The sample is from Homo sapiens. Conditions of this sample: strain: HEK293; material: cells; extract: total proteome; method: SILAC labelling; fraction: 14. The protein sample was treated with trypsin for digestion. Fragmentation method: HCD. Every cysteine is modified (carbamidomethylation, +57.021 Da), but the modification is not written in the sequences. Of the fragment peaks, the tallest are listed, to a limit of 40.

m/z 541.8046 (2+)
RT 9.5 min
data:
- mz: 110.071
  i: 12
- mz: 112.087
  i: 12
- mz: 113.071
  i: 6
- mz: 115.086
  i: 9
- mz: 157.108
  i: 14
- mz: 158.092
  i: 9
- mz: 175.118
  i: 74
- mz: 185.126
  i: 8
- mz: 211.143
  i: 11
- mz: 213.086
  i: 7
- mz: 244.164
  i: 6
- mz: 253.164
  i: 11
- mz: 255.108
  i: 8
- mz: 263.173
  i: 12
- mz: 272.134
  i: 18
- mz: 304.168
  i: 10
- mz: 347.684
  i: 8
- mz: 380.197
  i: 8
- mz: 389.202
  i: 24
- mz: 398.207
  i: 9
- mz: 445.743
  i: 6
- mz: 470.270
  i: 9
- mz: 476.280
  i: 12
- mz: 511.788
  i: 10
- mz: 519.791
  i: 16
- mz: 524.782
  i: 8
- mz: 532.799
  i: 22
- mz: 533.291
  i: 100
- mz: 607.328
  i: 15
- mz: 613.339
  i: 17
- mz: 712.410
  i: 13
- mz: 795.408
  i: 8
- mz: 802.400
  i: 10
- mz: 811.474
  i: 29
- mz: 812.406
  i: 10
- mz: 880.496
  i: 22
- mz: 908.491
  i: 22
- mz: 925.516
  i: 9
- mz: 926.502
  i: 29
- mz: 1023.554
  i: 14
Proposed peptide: RDVVHSTLR (confidence 99%)
Modifications: none
Molecular formula: C45H79N17O14
Calculated mass: 1081.5992 Da
Mass error: -4.2 ppm
Intensity explained: 76%
Source protein: tRNA methyltransferase 10 homolog A (TRMT10A, Q8TBZ6)
Position in protein: 94-102
Species: Homo sapiens
Precursor neutral mass: 1081.595 Da
Peak labels: 175.118: y1, 476.280: y4, 613.339: y5, 712.410: y6, 811.474: y7, 926.502: y8, 272.134: b2, 470.270: b4, 607.328: b5, 304.168: b5(2+), 347.684: b6(2+), 795.408: b7, 398.207: b7(2+), 908.491: b8, 157.108: y1-H2O, 158.092: y1-NH3, 255.108: b2-NH3, 389.202: b7-H2O(2+), 445.743: b8-H2O(2+), 880.496: a8, 532.799: p-H2O(2+), 533.291: p-NH3(2+), 110.071: H immonium, 112.087: R-NH3 immonium